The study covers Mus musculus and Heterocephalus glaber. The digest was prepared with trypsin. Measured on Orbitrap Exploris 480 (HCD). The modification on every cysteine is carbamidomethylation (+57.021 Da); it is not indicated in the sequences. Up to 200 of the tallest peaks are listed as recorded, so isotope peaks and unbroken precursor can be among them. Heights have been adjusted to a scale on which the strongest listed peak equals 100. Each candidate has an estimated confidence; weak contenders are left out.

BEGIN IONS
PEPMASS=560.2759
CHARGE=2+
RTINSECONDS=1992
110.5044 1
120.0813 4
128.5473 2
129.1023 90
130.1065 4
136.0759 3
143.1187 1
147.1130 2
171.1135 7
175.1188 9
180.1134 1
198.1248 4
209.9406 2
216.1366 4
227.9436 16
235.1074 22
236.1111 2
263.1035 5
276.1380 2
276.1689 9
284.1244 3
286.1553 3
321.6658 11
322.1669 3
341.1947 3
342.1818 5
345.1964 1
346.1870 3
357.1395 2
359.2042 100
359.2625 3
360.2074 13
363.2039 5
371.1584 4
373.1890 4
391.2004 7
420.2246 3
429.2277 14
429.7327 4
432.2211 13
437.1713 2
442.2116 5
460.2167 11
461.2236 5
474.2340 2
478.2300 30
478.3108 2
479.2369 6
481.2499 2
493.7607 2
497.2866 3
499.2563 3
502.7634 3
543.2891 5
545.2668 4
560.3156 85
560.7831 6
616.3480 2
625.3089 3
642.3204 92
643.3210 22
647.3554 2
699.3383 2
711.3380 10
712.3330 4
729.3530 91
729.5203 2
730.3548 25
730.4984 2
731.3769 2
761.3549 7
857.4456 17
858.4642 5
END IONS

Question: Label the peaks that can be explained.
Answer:
175.1188	y1+ +R
359.2042	y3+ +PS
474.2340	y4+ +D
545.2668	y5+ +A
642.3204	y6+ +P
321.6658	y6++
729.3530	y7+ +S
857.4456	y8+ +K
429.2277	y8++
502.7634	y9++ +F
263.1035	b2+ +DF
391.2004	b3+ +K
478.2300	b4+ +S
761.3549	b7+ +PAD
341.1947	y3-H2O+
342.1818	y3-NH3+
711.3380	y7-H2O+
420.2246	y8-H2O++
493.7607	y9-H2O++
373.1890	b3-H2O+
460.2167	b4-H2O+
235.1074	a2+
363.2039	a3+
198.1248	internal KS-H2O
216.1366	internal KS
276.1689	internal FK
284.1244	internal PAD
371.1584	internal SPAD
120.0813	F immonium
236.1111	a2+ isotope
322.1669	y6++ isotope
360.2074	y3+ isotope
429.7327	y8++ isotope
461.2236	b4-H2O+ isotope
479.2369	b4+ isotope
643.3210	y6+ isotope
730.3548	y7+ isotope

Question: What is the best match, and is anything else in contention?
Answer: DFKSPADPSR
Chance of being right: 0.99

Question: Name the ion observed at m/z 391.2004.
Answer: The peak at m/z 391.2004 is the ion b3+, which here means the first 3 residues (DFK), charge 1+.

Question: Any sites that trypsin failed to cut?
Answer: Cleavage was missed after K3, for a total of 1.

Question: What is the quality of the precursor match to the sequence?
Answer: Computed m/z 560.2751, giving +1.4 ppm error.